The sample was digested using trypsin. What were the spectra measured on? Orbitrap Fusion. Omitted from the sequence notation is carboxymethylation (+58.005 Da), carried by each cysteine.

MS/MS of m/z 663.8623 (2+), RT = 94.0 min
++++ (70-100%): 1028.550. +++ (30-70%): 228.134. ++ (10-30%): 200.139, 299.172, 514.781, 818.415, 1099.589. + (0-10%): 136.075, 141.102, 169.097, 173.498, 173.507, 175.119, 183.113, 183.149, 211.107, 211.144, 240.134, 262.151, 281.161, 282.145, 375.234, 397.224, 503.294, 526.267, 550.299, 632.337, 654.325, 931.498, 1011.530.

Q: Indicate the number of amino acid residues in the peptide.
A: Residues: 11.

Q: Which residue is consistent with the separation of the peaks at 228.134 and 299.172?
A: Difference 71.038, in line with alanine (A) (residue mass 71.037).

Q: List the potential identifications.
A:
- NLAPIWEQLSR, probability 99%

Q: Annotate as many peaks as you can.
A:
y1: 175.12
y2: 262.15
y3: 375.23
y4: 503.29
y5: 632.34
y6: 818.42
y7: 931.50
y8: 1028.55
y8++: 514.78
y9: 1099.59
y9++: 550.30
b2: 228.13
b3: 299.17
y8-NH3: 1011.53
b2-NH3: 211.11
b3-H2O: 281.16
b3-NH3: 282.15
a2: 200.14
int(AP-CO): 141.10
int(AP): 169.10
int(PI-CO): 183.15
int(PI): 211.14
int(PIW): 397.22
int(PIWE): 526.27
int(PIWEQ): 654.33

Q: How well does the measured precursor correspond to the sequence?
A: m/z calculated: 663.8619. Resulting error: +0.6 ppm.

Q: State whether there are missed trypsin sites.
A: None present.

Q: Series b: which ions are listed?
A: b2 and b3.